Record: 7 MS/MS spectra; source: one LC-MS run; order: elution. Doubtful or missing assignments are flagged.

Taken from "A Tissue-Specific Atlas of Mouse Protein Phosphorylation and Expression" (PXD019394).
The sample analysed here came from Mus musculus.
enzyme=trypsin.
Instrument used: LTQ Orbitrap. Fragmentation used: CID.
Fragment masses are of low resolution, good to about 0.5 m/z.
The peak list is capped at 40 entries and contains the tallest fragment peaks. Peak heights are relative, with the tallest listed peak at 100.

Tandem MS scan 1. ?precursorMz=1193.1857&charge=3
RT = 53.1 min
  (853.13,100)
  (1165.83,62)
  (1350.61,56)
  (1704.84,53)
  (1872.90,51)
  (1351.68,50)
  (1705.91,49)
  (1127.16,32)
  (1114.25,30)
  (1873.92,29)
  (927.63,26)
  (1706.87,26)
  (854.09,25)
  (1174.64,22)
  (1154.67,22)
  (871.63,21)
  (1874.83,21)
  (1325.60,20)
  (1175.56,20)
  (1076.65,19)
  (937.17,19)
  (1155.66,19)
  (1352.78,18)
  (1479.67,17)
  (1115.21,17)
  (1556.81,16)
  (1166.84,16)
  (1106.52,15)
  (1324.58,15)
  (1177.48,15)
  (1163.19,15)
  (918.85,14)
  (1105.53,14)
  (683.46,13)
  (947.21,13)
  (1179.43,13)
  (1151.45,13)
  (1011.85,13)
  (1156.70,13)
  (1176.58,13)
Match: YVSSDGTEKEEVTMQGMPQEPVNIEDGDNYSK as its M+1 isotope 75%
Ion assignments: [(683.46, "y6"), (853.13, "y15 2+"), (871.63, "b16 2+"), (918.85, "y16 2+"), (927.63, "y8"), (937.17, "b17 2+"), (947.21, "y17 2+"), (1076.65, "y19 2+ or y29 3+"), (1114.25, "b20 2+"), (1127.16, "y20 2+"), (1154.67, "y10"), (1155.66, "y10 isotope"), (1324.58, "b12"), (1325.60, "b24 2+"), (1350.61, "y12"), (1351.68, "y12 isotope"), (1479.67, "y13"), (1556.81, "b14"), (1704.84, "y15"), (1705.91, "y15 isotope"), (1872.90, "b17"), (1873.92, "b17 isotope")]

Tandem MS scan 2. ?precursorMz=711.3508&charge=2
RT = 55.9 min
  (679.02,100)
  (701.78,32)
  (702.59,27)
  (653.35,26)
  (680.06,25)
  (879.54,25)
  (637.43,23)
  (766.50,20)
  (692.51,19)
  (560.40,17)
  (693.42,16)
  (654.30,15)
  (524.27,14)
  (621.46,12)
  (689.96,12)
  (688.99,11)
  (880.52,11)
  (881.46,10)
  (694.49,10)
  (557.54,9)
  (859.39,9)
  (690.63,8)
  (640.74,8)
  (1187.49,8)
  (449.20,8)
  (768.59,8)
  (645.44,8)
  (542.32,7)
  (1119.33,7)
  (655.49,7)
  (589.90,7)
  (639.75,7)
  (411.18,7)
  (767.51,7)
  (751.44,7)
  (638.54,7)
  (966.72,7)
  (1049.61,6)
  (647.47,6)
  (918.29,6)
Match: ELEGLLEDM[Oxidation]SIR as its M+1 isotope 85%
Calculated monoisotopic mass: 1419.6915 Da
Ion assignments: [(411.18, "b4-H2O"), (524.27, "b5-H2O"), (542.32, "b5"), (589.90, "y10 2+"), (637.43, "y5"), (638.54, "y5 isotope"), (701.78, "parent-H2O 2+"), (766.50, "y6 or b7-H2O"), (879.54, "y7"), (880.52, "y7 isotope"), (1049.61, "y9")]

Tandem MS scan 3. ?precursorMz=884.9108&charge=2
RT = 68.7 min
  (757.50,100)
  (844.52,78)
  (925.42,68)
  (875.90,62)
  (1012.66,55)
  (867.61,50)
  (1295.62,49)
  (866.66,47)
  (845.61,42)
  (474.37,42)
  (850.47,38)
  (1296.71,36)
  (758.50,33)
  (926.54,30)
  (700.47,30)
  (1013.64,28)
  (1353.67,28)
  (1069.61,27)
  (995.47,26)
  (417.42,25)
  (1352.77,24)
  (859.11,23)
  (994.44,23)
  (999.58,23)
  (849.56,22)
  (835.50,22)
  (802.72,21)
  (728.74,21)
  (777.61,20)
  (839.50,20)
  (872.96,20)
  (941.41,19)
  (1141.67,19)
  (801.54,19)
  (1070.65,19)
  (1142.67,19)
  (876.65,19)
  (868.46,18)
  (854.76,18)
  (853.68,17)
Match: FPTSTYDLSGPEGPGPF 90%
Calculated monoisotopic mass: 1767.7992 Da
Termini: one end was not made by the enzyme
Ion assignments: [(417.42, "y4"), (474.37, "y5"), (700.47, "y7"), (757.50, "y8"), (758.50, "y8 isotope"), (844.52, "y9"), (845.61, "y9 isotope"), (875.90, "parent-H2O 2+"), (925.42, "b8"), (926.54, "b8 isotope"), (1012.66, "b9"), (1013.64, "b9 isotope"), (1069.61, "b10"), (1070.65, "b10 isotope"), (1295.62, "b12"), (1296.71, "b12 isotope"), (1352.77, "b13")]

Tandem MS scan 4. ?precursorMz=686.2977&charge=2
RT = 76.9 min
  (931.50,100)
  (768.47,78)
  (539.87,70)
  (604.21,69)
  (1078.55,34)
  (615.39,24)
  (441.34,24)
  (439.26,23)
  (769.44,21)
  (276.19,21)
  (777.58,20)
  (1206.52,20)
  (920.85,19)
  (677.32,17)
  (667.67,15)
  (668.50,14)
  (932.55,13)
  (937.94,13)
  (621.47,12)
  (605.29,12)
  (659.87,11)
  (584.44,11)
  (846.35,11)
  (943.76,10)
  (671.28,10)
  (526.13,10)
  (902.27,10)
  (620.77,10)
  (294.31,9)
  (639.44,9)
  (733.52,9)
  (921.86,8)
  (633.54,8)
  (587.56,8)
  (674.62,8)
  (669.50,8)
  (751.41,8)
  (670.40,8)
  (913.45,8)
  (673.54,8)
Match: M[Oxidation]QYSLEYFQF 99%
Calculated monoisotopic mass: 1370.5853 Da
Termini: one end was not made by the enzyme
Ion assignments: [(276.19, "b2"), (294.31, "y2"), (439.26, "b3"), (441.34, "y3"), (604.21, "y4"), (605.29, "y4 isotope"), (639.44, "b5"), (677.32, "parent-H2O 2+"), (733.52, "y5"), (751.41, "b6-NH3"), (768.47, "b6"), (769.44, "b6 isotope"), (846.35, "y6"), (913.45, "b7-H2O"), (931.50, "b7"), (932.55, "b7 isotope"), (1078.55, "b8"), (1206.52, "b9")]

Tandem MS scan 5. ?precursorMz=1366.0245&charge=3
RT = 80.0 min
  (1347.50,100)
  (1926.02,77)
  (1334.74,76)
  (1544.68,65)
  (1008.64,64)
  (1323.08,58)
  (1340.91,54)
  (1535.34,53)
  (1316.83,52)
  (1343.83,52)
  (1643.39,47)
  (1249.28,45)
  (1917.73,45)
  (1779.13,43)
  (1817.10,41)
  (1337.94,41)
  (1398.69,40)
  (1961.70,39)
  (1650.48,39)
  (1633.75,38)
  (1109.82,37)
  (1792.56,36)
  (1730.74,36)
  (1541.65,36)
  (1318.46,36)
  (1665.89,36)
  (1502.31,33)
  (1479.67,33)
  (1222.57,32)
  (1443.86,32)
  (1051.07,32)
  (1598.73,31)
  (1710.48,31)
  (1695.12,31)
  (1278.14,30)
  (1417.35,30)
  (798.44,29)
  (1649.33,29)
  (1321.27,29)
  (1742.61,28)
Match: FPPGLEVAEQSSGELGPGNEPAAHSLWDLTPLSPAPLASR as its M+1 isotope 30%; FPPGLEVAEQSSGELGPGN[Deamidated]EPAAHSLWDLTPLSPAPLASR 10%
Either deamidation, or the instrument picked a heavier isotope.
Ion assignments (top candidate): [(798.44, "y8"), (1008.64, "y10"), (1109.82, "y11"), (1222.57, "y12"), (1249.28, "y24 2+"), (1316.83, "y39 3+"), (1337.94, "y13"), (1398.69, "y27 2+"), (1544.68, "b30 2+"), (1598.73, "b16"), (1649.33, "b32 2+"), (1792.56, "y35 2+"), (1917.73, "b38 2+"), (1926.02, "y38 2+")]

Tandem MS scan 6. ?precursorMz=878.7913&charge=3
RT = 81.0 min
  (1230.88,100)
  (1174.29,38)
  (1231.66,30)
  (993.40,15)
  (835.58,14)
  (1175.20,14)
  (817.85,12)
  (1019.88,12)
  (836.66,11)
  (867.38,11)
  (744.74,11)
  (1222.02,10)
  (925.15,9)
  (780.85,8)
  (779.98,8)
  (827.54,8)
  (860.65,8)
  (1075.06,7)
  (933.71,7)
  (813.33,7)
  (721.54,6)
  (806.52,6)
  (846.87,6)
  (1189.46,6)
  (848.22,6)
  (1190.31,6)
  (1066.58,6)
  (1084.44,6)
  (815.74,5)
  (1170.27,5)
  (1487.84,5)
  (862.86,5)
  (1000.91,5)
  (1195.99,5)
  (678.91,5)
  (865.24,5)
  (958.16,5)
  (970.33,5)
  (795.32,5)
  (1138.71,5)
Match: unknown

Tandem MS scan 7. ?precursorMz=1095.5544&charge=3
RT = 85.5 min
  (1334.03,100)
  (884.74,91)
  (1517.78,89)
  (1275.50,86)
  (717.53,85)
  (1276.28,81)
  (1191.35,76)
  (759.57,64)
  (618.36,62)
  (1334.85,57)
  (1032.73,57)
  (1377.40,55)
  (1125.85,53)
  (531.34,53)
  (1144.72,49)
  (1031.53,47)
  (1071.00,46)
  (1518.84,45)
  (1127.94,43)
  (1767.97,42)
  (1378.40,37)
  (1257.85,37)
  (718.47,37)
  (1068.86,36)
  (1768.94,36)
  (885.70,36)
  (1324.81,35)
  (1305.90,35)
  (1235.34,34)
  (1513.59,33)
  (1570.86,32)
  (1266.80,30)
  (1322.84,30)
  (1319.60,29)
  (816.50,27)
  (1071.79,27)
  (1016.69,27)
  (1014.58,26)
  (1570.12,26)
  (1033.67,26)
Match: HLLNYAYNSN[Deamidated]INVPNAEVLLNNEIDWLK 40%; HLLNYAYN[Deamidated]SNINVPNAEVLLNNEIDWLK 25%; HLLN[Deamidated]YAYNSNINVPNAEVLLNNEIDWLK 15%; HLLNYAYNSNIN[Deamidated]VPNAEVLLNNEIDWLK 10%
The site of the modification is ambiguous.
Ion assignments (top candidate): [(759.57, "b13 2+"), (884.74, "y15 2+"), (1014.58, "b18 2+ or y8-NH3"), (1031.53, "y8"), (1071.00, "b19 2+"), (1127.94, "b20 2+"), (1144.72, "y9"), (1257.85, "y10"), (1322.84, "y23 2+"), (1513.59, "b26 2+"), (1517.78, "b13 or y26 2+"), (1570.12, "b27 2+"), (1767.97, "y15"), (1768.94, "y15 isotope")]